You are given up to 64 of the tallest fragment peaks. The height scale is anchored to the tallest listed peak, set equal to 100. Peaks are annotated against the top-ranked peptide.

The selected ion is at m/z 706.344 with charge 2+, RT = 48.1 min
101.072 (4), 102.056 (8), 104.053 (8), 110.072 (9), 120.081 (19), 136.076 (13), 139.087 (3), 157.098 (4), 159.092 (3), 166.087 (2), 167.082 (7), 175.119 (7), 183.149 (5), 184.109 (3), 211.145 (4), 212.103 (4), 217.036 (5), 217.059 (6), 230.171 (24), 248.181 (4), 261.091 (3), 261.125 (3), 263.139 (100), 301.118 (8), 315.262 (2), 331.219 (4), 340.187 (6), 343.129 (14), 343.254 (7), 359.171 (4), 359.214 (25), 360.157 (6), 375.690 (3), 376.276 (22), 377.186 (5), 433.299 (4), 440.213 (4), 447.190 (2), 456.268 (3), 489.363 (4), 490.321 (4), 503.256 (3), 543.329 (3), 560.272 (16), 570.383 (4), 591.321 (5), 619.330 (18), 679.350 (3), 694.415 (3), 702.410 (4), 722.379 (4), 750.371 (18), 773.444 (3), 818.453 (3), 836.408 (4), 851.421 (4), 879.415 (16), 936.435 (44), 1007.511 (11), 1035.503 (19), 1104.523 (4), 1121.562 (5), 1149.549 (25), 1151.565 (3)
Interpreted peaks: y1 at 166.087, y2 at 263.139, y3 at 377.186, b1 at 359.214, b2 at 456.268, b3 at 619.330, b4 at 750.371, b5 at 879.415, b6 at 936.435, b7 at 1035.503, b8 at 1149.549, y3-H2O at 359.171, y3-NH3 at 360.157, a1 at 331.219, a4 at 722.379, a5 at 851.421, a7 at 1007.511, internal-GV at 157.098, internal-NP-CO at 184.109, internal-NP at 212.103, internal-ME at 261.091, internal-PY at 261.125, imm. E at 102.056, imm. M at 104.053, imm. F at 120.081, imm. Y at 136.076, cleaved tag at 230.171
Ranking:
1) (tmt)-EPYMEGVNPF (0.99)
Mods: a TMT 6/10/11-plex tag on the N-terminus | Elemental formula: C62[13C]4H95N12[15N]O19S | Explained intensity: 67% | Bond coverage: 9 of 9 | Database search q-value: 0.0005 | Species: Rattus norvegicus | Neutral mass: 1410.673 Da | Specificity: one end was not made by the enzyme

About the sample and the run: Sample organism: Rattus norvegicus. Sample conditions: material: adenohypophysis; multiplexed conditions: negative control and GnRH (gonadorelin) treated. Peptides were generated by digestion with trypsin. Instrument and fragmentation method: Q Exactive HF, HCD.